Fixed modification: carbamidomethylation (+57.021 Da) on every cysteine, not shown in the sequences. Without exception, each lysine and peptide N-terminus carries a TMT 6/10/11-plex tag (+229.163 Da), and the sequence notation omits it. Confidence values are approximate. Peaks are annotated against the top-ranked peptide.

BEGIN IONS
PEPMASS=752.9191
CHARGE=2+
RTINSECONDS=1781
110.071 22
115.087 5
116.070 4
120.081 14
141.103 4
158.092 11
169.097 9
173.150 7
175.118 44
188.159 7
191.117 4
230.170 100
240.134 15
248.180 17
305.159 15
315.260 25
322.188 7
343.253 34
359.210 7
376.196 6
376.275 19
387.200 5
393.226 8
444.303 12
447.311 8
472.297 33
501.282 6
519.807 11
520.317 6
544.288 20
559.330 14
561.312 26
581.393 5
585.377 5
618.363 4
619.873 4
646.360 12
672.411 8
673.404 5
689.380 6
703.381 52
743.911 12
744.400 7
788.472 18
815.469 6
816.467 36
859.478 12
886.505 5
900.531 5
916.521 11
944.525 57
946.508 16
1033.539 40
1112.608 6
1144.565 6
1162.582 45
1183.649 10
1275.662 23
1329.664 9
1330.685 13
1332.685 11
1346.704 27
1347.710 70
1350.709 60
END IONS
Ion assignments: 175.118 (y1); 322.188 (y2); 393.226 (y3); 561.312 (y5); 689.380 (y6); 859.478 (y8); 946.508 (y9); 1033.539 (y10); 1162.582 (y11); 343.253 (b1); 472.297 (b2); 559.330 (b3); 646.360 (b4); 703.381 (b5); 816.467 (b6); 944.525 (b7); 1112.608 (b9); 1183.649 (b10); 158.092 (y1-NH3); 305.159 (y2-NH3); 376.196 (y3-NH3); 544.288 (y5-NH3); 1144.565 (y11-H2O); 315.260 (a1); 444.303 (a2); 618.363 (a4); 788.472 (a6); 743.911 (parent-H2O 2+); 744.400 (parent-NH3 2+); 141.103 (internal PA-CO); 169.097 (internal PA); 240.134 (internal PAA); 387.200 (internal PAAF); 120.081 (F immonium); 230.170 (intact tag)
Call: LQ[Deamidated]SSGIQPAAFR
Certainty: firm, 99%
Calculated monoisotopic mass: 1503.8248 Da | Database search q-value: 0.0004 | From protein: Opticin (OPTC, Q9UBM4) | Protein's organism: Homo sapiens | Observed mass: 1503.824 Da | Order taken from the database: P8-A9

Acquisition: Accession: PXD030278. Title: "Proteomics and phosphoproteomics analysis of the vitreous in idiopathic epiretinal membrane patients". Species: Homo sapiens. Conditions of this sample: material: vitreous humor. The sample was digested using trypsin. Run on Orbitrap Exploris 480, fragmented with HCD.